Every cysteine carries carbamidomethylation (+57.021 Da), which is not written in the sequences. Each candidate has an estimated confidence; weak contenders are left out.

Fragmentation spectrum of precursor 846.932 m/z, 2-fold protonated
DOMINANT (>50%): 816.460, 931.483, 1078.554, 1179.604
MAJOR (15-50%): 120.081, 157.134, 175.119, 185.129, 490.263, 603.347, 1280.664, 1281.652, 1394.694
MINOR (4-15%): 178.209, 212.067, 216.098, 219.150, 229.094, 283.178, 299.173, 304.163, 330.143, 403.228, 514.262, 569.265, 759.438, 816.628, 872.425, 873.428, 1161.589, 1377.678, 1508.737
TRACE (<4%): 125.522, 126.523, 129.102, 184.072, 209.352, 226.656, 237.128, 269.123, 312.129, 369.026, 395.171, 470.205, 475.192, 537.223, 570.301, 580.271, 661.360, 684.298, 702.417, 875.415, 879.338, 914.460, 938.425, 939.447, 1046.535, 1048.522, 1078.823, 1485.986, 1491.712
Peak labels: y1+ 175.119, y2+ 304.163, y3+ 403.228, y4+ 490.263, y5+ 603.347, y6+ 702.417, y7+ 759.438, y8+ 816.460, y9+ 931.483, y10+ 1078.554, y11+ 1179.604, y13+ 1394.694, y14+ 1508.737, b2+ 185.129, b3+ 299.173, b5+ 514.262, y9-NH3+ 914.460, y11-H2O+ 1161.589, y13-NH3+ 1377.678, y14-NH3+ 1491.712, a2+ 157.134, internal-NT 216.098, internal-NN 229.094, internal-NNT-H2O 312.129, internal-NNT 330.143, immonium F 120.081
Possible sequences:
1. ALNNTTFN(deam)GGVISVER: very high
Formula: C72H117N21O26
Calculated mass: 1691.8479 Da
Share of listed intensity explained: 79%
Backbone bonds with an ion: 13 of 15
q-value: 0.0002
From protein: RNA-binding protein 4.1-like isoform X1 (LOC113504925, A0A7E5WR67)
Protein's organism: Trichoplusia ni
Precursor neutral mass: 1691.849 Da
Stretches of unproven order: A1-L2, N4-T5

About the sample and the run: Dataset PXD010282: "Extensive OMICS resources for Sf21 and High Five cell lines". Organisms in this study: Spodoptera frugiperda and Trichoplusia ni. The sample: strain: High Five; material: cells; extract: tryptic peptides, high pH reversed-phase prefractionated; method: MaxQuant Andromeda peak list, HCD FTMS. The digesting enzyme was trypsin. Peaks come from MaxQuant's processed lists, in which most multiply charged fragments are given as 1+.